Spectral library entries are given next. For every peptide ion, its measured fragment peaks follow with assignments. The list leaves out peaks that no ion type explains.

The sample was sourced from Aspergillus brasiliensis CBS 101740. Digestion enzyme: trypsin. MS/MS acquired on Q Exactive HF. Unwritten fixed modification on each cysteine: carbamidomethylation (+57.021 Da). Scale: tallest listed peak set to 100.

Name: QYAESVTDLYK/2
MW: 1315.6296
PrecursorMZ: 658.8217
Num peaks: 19
101.071 27 a1
102.055 31 imm. E
129.102 71 y1-H2O
130.086 22 y1-NH3
136.076 100 imm. Y
147.112 50 y1
201.087 39 int. AE
264.134 58 a2
310.174 40 y2
346.138 26 b3-NH3
423.259 23 y3
639.332 41 y5
649.814 41 p-H2O 2+
738.399 19 y6
825.423 77 y7
876.362 51 b8-H2O
954.476 34 y8
989.456 28 b9-H2O
1025.513 46 y9
Confidence in the match: 0.99

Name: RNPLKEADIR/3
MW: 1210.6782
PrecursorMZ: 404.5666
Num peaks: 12
84.081 35 imm. K-NH3
86.097 28 imm. L/I
175.118 31 y1
271.151 69 b2
288.202 100 y2
360.710 9 b6-H2O 2+
453.292 43 a4
462.750 9 b8 2+
474.263 13 y4
481.285 28 b4
603.307 26 y5
731.407 12 y6
Confidence in the match: 0.99